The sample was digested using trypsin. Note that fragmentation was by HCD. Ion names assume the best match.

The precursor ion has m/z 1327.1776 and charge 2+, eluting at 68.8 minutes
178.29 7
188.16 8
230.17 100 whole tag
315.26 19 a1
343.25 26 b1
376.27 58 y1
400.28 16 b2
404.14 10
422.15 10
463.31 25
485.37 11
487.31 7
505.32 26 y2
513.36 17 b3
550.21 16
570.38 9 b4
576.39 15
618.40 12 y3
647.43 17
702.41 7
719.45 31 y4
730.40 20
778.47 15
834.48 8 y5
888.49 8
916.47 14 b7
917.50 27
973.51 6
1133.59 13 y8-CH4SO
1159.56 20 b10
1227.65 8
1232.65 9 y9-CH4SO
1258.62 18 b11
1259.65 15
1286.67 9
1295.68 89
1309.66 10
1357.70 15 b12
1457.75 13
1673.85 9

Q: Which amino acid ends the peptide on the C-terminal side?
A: Lysine [K].

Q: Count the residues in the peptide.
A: It has 21 residues.

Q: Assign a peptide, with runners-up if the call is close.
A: (tmt)-IGLGC(cam)GEGGEVVVTDM(ox)DTIEK(tmt), 99%

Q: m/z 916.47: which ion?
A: At m/z 916.47: b7, corresponding to the first 7 residues (IGLGCGE), charge 1+.